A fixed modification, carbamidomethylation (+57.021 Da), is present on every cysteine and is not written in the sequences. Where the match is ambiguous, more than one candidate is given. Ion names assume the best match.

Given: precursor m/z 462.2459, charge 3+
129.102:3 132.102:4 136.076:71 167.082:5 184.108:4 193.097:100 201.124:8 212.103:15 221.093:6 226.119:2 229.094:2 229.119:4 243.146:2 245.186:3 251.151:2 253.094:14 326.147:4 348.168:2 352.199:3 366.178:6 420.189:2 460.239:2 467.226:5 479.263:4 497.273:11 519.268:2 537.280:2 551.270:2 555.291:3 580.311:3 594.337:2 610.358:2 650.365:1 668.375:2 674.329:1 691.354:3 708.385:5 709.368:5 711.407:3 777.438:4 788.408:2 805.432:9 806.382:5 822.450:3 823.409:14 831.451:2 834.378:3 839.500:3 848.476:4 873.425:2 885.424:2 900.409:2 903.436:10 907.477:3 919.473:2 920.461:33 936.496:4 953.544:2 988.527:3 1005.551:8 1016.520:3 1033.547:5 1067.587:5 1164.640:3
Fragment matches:
m/z 132.102: y1
m/z 245.186: y2
m/z 497.273: y4
m/z 610.358: y5
m/z 711.407: y6
m/z 839.500: y7
m/z 953.544: y8
m/z 1067.587: y9
m/z 1164.640: y10
m/z 221.093: b2
m/z 674.329: b6
m/z 479.263: y4-H2O
m/z 193.097: a2
m/z 184.108: int PN-CO
m/z 201.124: int DL-CO
m/z 212.103: int PN
m/z 229.094: int NN
m/z 229.119: int DL
m/z 243.146: int NK
m/z 251.151: int IH
m/z 253.094: int HD
m/z 326.147: int PNN
m/z 352.199: int TIH
m/z 366.178: int IHD
m/z 467.226: int TIHD
m/z 555.291: int PNNKT
m/z 668.375: int PNNKTI
m/z 136.076: immonium Y
Candidates, best first: {"GYPNNKTIHDLL": "99%"}
PTMs: none
Error: +0.9 ppm
Explained intensity: 64%
Backbone bonds with an ion: 9 of 11
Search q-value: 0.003

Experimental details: The sample material stems from Caenorhabditis elegans. Conditions of this sample: strain: syp-4::ha(ie29); gfp::cosa-1(meIs8); genotype: HA-tagged SYP-4, GFP-tagged COSA-1; material: meiotic nuclei from germline; time: young adult (48 hours after L1); medium: peptone-enriched nematode growth medium with E. coli OP50; treatment: bait: anti-HA antibody (SYP-4::HA); extract: anti-HA immunoprecipitation, in-gel digestion. Protease for the digest: chymotrypsin.